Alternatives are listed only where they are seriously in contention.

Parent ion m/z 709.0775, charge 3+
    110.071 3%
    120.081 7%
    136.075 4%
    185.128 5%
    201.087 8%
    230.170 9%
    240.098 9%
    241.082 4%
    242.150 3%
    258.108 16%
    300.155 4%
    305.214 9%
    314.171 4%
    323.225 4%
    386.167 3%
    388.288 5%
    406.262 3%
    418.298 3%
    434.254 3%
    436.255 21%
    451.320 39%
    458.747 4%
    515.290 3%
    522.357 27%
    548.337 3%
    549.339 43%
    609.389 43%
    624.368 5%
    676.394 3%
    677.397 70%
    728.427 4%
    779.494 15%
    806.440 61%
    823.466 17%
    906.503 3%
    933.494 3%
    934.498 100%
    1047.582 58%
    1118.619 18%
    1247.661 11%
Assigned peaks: 451.32 [y1], 522.36 [y2], 609.39 [y3], 779.49 [y5], 436.26 [b1], 549.34 [b2], 677.40 [b3], 806.44 [b4], 934.50 [b5], 1047.58 [b6], 1118.62 [b7], 1247.66 [b8], 906.50 [a5], 185.13 [int. LA], 201.09 [int. AE], 240.10 [int. QE-H2O], 242.15 [int. IQ], 258.11 [int. QE], 300.16 [int. AEV], 314.17 [int. LAE], 386.17 [int. QEQ], 305.21 [cleaved tag]
Candidate sequences:
  [TMTpro]-MIQEQLAEVAVSAK[TMTpro] [99%]
PTMs: a TMTpro tag on the N-terminus and a TMTpro tag on K14
Chemical formula: C81[13C]14H163N19[15N]4O28S
Mass error: -0.1 ppm
Backbone bonds with an ion: 12 of 13
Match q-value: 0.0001
Protein's organism: Mus musculus
Residues the ladder does not order: A10-V11

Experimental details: The sample material stems from Mus musculus. Sample details: material: chondrocytes; extract: total protein (unenriched); fraction: 07. For digestion, trypsin was used. Measurements were performed with Orbitrap Fusion Lumos as the instrument.